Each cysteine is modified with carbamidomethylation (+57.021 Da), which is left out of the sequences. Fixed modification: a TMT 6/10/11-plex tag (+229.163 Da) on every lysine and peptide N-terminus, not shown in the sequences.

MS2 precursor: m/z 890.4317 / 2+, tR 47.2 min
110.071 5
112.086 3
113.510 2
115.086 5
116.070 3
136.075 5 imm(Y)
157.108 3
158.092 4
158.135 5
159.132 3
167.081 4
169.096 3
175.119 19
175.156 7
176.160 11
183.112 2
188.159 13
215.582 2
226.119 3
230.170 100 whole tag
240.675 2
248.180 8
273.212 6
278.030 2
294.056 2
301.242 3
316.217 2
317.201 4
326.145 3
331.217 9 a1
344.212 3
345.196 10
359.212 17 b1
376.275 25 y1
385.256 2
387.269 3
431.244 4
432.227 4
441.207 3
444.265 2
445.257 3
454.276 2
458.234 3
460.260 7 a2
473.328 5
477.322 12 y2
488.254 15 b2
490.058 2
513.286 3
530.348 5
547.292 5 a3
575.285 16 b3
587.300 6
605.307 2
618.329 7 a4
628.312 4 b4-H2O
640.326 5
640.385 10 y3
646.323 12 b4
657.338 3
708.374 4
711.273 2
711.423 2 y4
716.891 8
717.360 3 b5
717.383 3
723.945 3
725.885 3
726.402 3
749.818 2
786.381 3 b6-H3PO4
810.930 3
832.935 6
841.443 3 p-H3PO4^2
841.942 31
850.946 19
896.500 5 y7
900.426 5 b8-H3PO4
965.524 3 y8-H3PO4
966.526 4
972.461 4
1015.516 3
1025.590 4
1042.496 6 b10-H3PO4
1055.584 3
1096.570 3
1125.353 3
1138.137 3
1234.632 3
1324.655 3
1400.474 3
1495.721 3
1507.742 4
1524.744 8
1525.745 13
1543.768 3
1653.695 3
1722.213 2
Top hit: EESAAS[Phospho]GGAAYTK
How sure: 99%
Calculated monoisotopic mass: 1778.8494 Da
Precursor error: -0.3 ppm
Share of listed intensity explained: 43%
Bond coverage: 10 of 12
From protein: Thyroid hormone receptor-associated protein 3 (THRAP3, Q9Y2W1)
Protein positions: 334-346
Order taken from the database: G7-A9

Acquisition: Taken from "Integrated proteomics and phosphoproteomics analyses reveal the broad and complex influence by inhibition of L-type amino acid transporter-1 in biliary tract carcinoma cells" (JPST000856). The sample under study is from Homo sapiens. Conditions of this sample: strain: KKU-213; material: biliary tract cancer cells; extract: IMAC phosphopeptide enrichment. Enzyme: trypsin. Recorded on Q Exactive.